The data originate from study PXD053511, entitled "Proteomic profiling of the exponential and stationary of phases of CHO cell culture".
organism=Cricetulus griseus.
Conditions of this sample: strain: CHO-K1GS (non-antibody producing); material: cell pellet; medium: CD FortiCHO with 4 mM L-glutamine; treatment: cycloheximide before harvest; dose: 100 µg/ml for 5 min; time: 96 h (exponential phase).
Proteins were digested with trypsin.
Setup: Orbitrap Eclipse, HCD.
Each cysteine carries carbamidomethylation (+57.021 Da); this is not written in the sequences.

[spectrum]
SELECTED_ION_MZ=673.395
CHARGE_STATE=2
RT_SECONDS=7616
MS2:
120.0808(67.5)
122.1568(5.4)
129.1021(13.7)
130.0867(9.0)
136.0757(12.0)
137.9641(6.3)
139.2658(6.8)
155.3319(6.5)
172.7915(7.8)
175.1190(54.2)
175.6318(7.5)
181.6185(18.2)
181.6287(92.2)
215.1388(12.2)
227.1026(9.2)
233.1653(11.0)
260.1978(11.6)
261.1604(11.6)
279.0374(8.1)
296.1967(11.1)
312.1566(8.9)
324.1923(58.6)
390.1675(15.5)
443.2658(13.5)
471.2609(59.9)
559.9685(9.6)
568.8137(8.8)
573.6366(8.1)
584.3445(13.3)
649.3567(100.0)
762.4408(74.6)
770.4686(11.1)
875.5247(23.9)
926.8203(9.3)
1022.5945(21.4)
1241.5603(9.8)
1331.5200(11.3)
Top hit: [Gln->pyro-Glu]-QLVFLLPEYLK (0.99)
Chemical formula: C68H104N12O16; Calculated mass: 1344.7693 Da; Explained intensity: 64%; Bond coverage: 5 of 10; From protein: Ribonuclease H2 subunit B (Rnaseh2b, A0A061IKH0); Residues: 14-24; Observed mass: 1344.775 Da; Order not fixed by the main ion series: Q1-V3, P7-Y9, L10-K11
Peaks accounted for: 649.3567 [y5] | 762.4408 [y6] | 120.0808 [imm(F)] | 471.2609 [b4] | 324.1923 [b3] | 875.5247 [y7] | 1022.5945 [y8] | 390.1675 [internal-PEY] | 129.1021 [y1-18] | 443.2658 [a4] | 584.3445 [b5] | 136.0757 [imm(Y)] | 261.1604 [internal-FL] | 260.1978 [y2] | 296.1967 [a3] | 233.1653 [internal-FL-28] | 227.1026 [internal-PE] | 130.0867 [y1-17]